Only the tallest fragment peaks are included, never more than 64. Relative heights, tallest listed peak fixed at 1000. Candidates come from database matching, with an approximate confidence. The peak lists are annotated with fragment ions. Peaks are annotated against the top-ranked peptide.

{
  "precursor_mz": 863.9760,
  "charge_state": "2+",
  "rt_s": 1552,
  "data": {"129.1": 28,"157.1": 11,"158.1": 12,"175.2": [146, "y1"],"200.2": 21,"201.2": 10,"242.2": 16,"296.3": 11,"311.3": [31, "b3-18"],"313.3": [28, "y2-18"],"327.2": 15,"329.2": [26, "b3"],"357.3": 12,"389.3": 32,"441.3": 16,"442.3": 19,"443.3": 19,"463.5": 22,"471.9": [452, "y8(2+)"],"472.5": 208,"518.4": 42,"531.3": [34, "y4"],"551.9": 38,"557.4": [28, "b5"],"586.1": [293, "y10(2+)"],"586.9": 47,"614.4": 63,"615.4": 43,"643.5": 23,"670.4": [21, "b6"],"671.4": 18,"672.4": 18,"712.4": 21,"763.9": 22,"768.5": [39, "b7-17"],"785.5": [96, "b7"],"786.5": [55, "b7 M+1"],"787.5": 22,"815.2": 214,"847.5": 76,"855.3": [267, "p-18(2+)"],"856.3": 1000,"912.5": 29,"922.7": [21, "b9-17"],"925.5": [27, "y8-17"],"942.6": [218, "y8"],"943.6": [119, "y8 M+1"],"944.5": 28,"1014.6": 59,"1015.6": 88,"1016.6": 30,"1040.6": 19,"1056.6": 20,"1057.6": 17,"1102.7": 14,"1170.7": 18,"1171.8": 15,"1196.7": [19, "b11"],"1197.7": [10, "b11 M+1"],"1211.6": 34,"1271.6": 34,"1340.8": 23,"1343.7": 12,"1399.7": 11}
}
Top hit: VTQLDLDGPKELSRR [secure, 99%]
Modified residues: none; Formula: C73H127N23O25; Share of listed intensity explained: 43%; Bonds covered: 6 of 14; Protein's organism: Mus musculus

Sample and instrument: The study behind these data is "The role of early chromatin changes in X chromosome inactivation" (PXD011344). The sample is from Mus musculus. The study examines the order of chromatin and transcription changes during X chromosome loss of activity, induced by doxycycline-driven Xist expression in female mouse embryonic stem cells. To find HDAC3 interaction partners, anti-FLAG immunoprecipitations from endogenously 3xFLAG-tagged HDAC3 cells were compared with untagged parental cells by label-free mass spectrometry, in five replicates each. Experimental condition: strain: TX1072 female embryonic stem cell line or derived clone; material: embryonic stem cell nuclear extract; extract: anti-FLAG immunoprecipitation, on-bead digest. Proteolysis: trypsin. For these measurements the instrument was Orbitrap Fusion and fragmentation was done by HCD. Fragment tolerance: 0.5 m/z.